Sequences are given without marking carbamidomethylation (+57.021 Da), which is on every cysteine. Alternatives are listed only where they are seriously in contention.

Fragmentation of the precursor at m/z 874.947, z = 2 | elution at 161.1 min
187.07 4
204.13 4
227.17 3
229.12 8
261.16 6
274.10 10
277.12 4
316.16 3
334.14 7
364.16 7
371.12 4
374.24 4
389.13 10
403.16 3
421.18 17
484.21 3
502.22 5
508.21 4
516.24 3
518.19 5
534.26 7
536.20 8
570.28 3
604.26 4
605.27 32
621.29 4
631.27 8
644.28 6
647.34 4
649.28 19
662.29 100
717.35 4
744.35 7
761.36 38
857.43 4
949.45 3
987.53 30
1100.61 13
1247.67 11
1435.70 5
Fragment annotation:
* 204.13 = y2+ +GK
* 364.16 = y3+ +C
* 508.21 = y5+ +SG
* 605.27 = y6+ +P
* 662.29 = y7+ +G
* 761.36 = y8+ +V
* 987.53 = y10+ +IL
* 1100.61 = y11+ +L
* 1247.67 = y12+ +F
* 229.12 = b2+ +ID
* 502.22 = b5+ +SGE
* 649.28 = b6+ +F
* 644.28 = y7-H2O+
* 484.21 = b5-H2O+
* 631.27 = b6-H2O+
* 744.35 = b7-H2O+
* 857.43 = b8-H2O+
* 621.29 = a6+
* 187.07 = int(GE)
* 227.17 = int(LI)
* 261.16 = int(FL)
* 274.10 = int(SGE)
* 277.12 = int(EF)
* 334.14 = int(GEF)
* 374.24 = int(FLI)
* 389.13 = int(DSGE)
Possible peptides: {"IDSGEFLILVGPSGCGK": "near certain"}
Chemical formula: C77H125N19O25S | Bond coverage: 10 of 16 | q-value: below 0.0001 | Protein: Probable ATP-binding component of ABC transporter (PA3187, Q9HZ51) | Residues whose order the peaks leave open: I1-D2, S3-E5, S13-G14, G16-K17

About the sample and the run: The analysed material came from Pseudomonas aeruginosa PAO1. Digestion of the proteins employed trypsin. MS instrument: Q Exactive.